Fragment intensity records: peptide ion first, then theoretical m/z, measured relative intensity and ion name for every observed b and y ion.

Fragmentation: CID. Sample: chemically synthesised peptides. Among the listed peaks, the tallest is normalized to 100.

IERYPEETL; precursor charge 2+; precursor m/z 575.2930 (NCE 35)
[233.150, 15%] (y2+)
[243.134, 4%] (b2+)
[330.179, 1%] (b5++)
[362.192, 2%] (y3+)
[394.701, 1%] (b6++)
[399.235, 7%] (b3+)
[454.230, 1%] (y7++)
[459.222, 7%] (b7++)
[491.235, 1%] (y4+)
[509.746, 100%] (b8++)
[518.751, 5%] (y8++)
[562.298, 14%] (b4+)
[588.288, 9%] (y5+)
[659.351, 2%] (b5+)
[751.351, 6%] (y6+)
[788.394, 12%] (b6+)
[907.452, 9%] (y7+)
[917.436, 32%] (b7+)
[1018.484, 8%] (b8+)
[1036.495, 2%] (y8+)

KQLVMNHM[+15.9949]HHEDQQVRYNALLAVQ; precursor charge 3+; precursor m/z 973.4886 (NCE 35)
[317.182, 1%] (y3+)
[370.245, 1%] (b3+)
[426.231, 1%] (b7++)
[430.266, 3%] (y4+)
[469.313, 1%] (b4+)
[524.301, 3%] (y9++)
[543.350, 2%] (y5+)
[568.279, 11%] (b9++)
[600.354, 3%] (b5+)
[614.387, 2%] (y6+)
[636.808, 6%] (b10++)
[701.329, 6%] (b11++)
[714.397, 5%] (b6+)
[728.430, 3%] (y7+)
[758.843, 10%] (b12++)
[759.407, 9%] (y13++)
[822.872, 8%] (b13++)
[823.928, 1%] (y14++)
[851.456, 3%] (b7+)
[936.436, 13%] (b15++)
[960.987, 2%] (y16++)
[998.491, 3%] (b8+)
[1014.486, 4%] (b16++)
[1034.505, 2%] (y17++)
[1047.595, 5%] (y9+)
[1096.018, 3%] (b17++)
[1135.550, 5%] (b9+)
[1146.663, 3%] (y10+)
[1153.039, 4%] (b18++)
[1160.056, 4%] (y19++)
[1188.558, 15%] (b19++)
[1225.576, 5%] (y20++)
[1245.100, 42%] (b20++)
[1272.609, 6%] (b10+)
[1274.722, 4%] (y11+)
[1275.110, 4%] (y21++)
[1301.642, 62%] (b21++)
[1331.652, 10%] (y22++)
[1337.161, 100%] (b22++)
[1386.695, 91%] (b23++)
[1395.682, 3%] (y23++)
[1401.651, 2%] (b11+)
[1402.780, 7%] (y12+)
[1516.678, 2%] (b12+)
[1517.807, 4%] (y13+)
[1644.737, 5%] (b13+)
[1646.850, 2%] (y14+)
[1783.909, 1%] (y15+)
[1871.864, 1%] (b15+)
[1920.968, 1%] (y16+)

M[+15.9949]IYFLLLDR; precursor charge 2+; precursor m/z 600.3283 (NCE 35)
[175.119, 2%] (y1+)
[258.661, 1%] (y4++)
[261.127, 23%] (b2+)
[290.146, 14%] (y2+)
[315.203, 1%] (y5++)
[388.737, 1%] (y6++)
[403.230, 29%] (y3+)
[424.190, 39%] (b3+)
[470.269, 1%] (y7++)
[516.314, 38%] (y4+)
[526.811, 1%] (y8++)
[571.258, 11%] (b4+)
[629.398, 32%] (y5+)
[684.343, 16%] (b5+)
[776.466, 62%] (y6+)
[797.427, 17%] (b6+)
[910.511, 11%] (b7+)
[939.530, 100%] (y7+)
[1025.538, 3%] (b8+)
[1052.614, 2%] (y8+)

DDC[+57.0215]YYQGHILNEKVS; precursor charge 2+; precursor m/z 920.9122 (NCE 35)
[333.213, 3%] (y3+)
[391.092, 5%] (b3+)
[462.256, 3%] (y4+)
[470.267, 1%] (y8++)
[520.182, 1%] (b8++)
[554.155, 3%] (b4+)
[576.299, 6%] (y5+)
[633.266, 1%] (b10++)
[644.338, 2%] (y11++)
[689.383, 11%] (y6+)
[690.288, 4%] (b11++)
[717.218, 10%] (b5+)
[725.870, 3%] (y12++)
[754.809, 6%] (b12++)
[802.467, 8%] (y7+)
[805.885, 18%] (y13++)
[818.857, 7%] (b13++)
[845.277, 3%] (b6+)
[863.399, 13%] (y14++)
[868.391, 100%] (b14++)
[902.299, 30%] (b7+)
[939.526, 3%] (y8+)
[996.547, 13%] (y9+)
[1039.357, 10%] (b8+)
[1124.606, 6%] (y10+)
[1152.442, 17%] (b9+)
[1265.526, 26%] (b10+)
[1287.669, 7%] (y11+)
[1379.568, 11%] (b11+)
[1450.733, 1%] (y12+)
[1508.611, 18%] (b12+)
[1636.706, 1%] (b13+)

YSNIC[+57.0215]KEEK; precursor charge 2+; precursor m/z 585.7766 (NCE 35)
[251.103, 11%] (b2+)
[267.150, 1%] (y4++)
[276.155, 41%] (y2+)
[347.165, 4%] (y5++)
[365.146, 16%] (b3+)
[403.707, 8%] (y6++)
[405.198, 13%] (y3+)
[460.729, 55%] (y7++)
[478.230, 30%] (b4+)
[504.245, 96%] (y8++)
[512.724, 20%] (b8++)
[533.293, 39%] (y4+)
[638.260, 10%] (b5+)
[693.324, 100%] (y5+)
[766.355, 16%] (b6+)
[806.408, 35%] (y6+)
[895.398, 73%] (b7+)
[920.451, 41%] (y7+)
[1007.483, 17%] (y8+)
[1024.440, 50%] (b8+)

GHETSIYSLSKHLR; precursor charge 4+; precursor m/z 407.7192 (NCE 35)
[142.425, 1%] (y3+++)
[175.119, 2%] (y1+)
[185.124, 1%] (y4+++)
[195.088, 2%] (b2+)
[213.093, 3%] (b4++)
[213.135, 3%] (y3++)
[214.134, 1%] (y5+++)
[251.829, 1%] (y6+++)
[256.609, 2%] (b5++)
[277.182, 2%] (y4++)
[280.840, 3%] (y7+++)
[288.203, 2%] (y2+)
[313.151, 5%] (b6++)
[320.698, 7%] (y5++)
[335.194, 53%] (y8+++)
[372.889, 12%] (y9+++)
[377.240, 8%] (y6++)
[394.682, 6%] (b7++)
[401.872, 5%] (b11+++)
[401.900, 5%] (y10+++)
[420.756, 45%] (y7++)
[425.178, 11%] (b4+)
[425.262, 11%] (y3+)
[435.582, 1%] (y11+++)
[438.198, 2%] (b8++)
[447.558, 1%] (b12+++)
[478.596, 1%] (y12+++)
[485.253, 1%] (b13+++)
[502.288, 100%] (y8++)
[512.210, 25%] (b5+)
[524.283, 3%] (y13+++)
[538.256, 1%] (b10++)
[553.357, 1%] (y4+)
[558.830, 16%] (y9++)
[602.304, 1%] (b11++)
[602.346, 1%] (y10++)
[625.294, 16%] (b6+)
[640.389, 2%] (y5+)
[652.870, 1%] (y11++)
[670.833, 1%] (b12++)
[717.391, 1%] (y12++)
[753.473, 1%] (y6+)
[788.357, 1%] (b7+)
[988.473, 1%] (b9+)

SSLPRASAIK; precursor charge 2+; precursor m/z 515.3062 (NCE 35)
[147.113, 3%] (y1+)
[175.071, 1%] (b2+)
[245.155, 1%] (y5++)
[260.197, 5%] (y2+)
[271.158, 1%] (b5++)
[288.155, 1%] (b3+)
[306.677, 1%] (b6++)
[331.234, 2%] (y3+)
[350.193, 1%] (b7++)
[371.732, 20%] (y7++)
[385.711, 2%] (b8++)
[418.266, 2%] (y4+)
[428.274, 22%] (y8++)
[442.253, 1%] (b9++)
[471.790, 7%] (y9++)
[489.303, 4%] (y5+)
[541.309, 2%] (b5+)
[612.346, 2%] (b6+)
[645.404, 2%] (y6+)
[699.378, 4%] (b7+)
[742.457, 42%] (y7+)
[770.416, 43%] (b8+)
[855.541, 14%] (y8+)
[883.500, 100%] (b9+)
[942.573, 1%] (y9+)

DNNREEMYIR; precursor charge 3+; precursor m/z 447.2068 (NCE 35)
[175.119, 24%] (y1+)
[226.137, 19%] (y3++)
[230.077, 22%] (b2+)
[250.614, 7%] (b4++)
[288.203, 47%] (y2+)
[291.657, 31%] (y4++)
[315.136, 10%] (b5++)
[344.120, 7%] (b3+)
[356.178, 4%] (y5++)
[379.657, 76%] (b6++)
[420.700, 10%] (y6++)
[451.266, 70%] (y3+)
[498.750, 25%] (y7++)
[500.221, 7%] (b4+)
[526.709, 18%] (b8++)
[555.772, 99%] (y8++)
[582.307, 100%] (y4+)
[583.251, 38%] (b9++)
[629.264, 16%] (b5+)
[711.349, 22%] (y5+)
[758.306, 27%] (b6+)
[840.392, 2%] (y6+)
[889.347, 6%] (b7+)
[1052.410, 1%] (b8+)

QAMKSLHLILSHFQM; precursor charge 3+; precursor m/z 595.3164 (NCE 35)
[200.103, 2%] (b2+)
[230.123, 1%] (b4++)
[278.117, 7%] (y2+)
[325.142, 1%] (y5++)
[330.181, 1%] (b6++)
[331.143, 3%] (b3+)
[398.710, 2%] (b7++)
[425.185, 9%] (y3+)
[455.252, 9%] (b8++)
[459.238, 6%] (b4+)
[494.768, 6%] (y8++)
[511.794, 18%] (b9++)
[563.297, 38%] (y9++)
[649.276, 17%] (y5+)
[659.354, 3%] (b6+)
[663.355, 14%] (y11++)
[680.382, 100%] (b12++)
[727.403, 6%] (y12++)
[753.916, 12%] (b13++)
[762.360, 35%] (y6+)
[792.923, 10%] (y13++)
[796.413, 5%] (b7+)
[817.945, 40%] (b14++)
[828.442, 2%] (y14++)
[875.444, 30%] (y7+)
[909.497, 5%] (b8+)
[988.528, 10%] (y8+)
[1022.582, 1%] (b9+)
[1238.671, 1%] (y10+)
[1325.703, 1%] (y11+)

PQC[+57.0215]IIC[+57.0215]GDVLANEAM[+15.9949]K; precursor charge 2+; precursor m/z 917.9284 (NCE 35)
[294.148, 3%] (y2+)
[365.185, 8%] (y3+)
[386.149, 23%] (b3+)
[446.234, 1%] (y8++)
[494.228, 6%] (y4+)
[499.233, 30%] (b4+)
[532.258, 1%] (y10++)
[608.271, 23%] (y5+)
[612.273, 27%] (y11++)
[612.317, 27%] (b5+)
[668.815, 1%] (y12++)
[679.308, 39%] (y6+)
[725.357, 1%] (y13++)
[772.348, 19%] (b6+)
[792.392, 37%] (y7+)
[805.373, 4%] (y14++)
[829.370, 5%] (b7+)
[869.402, 3%] (y15++)
[891.460, 29%] (y8+)
[944.396, 26%] (b8+)
[1006.487, 9%] (y9+)
[1043.465, 24%] (b9+)
[1063.509, 53%] (y10+)
[1156.549, 25%] (b10+)
[1223.539, 100%] (y11+)
[1227.586, 20%] (b11+)
[1336.624, 65%] (y12+)
[1341.629, 9%] (b12+)
[1449.708, 20%] (y13+)
[1470.672, 10%] (b13+)
[1541.709, 6%] (b14+)
[1609.738, 33%] (y14+)
[1688.744, 3%] (b15+)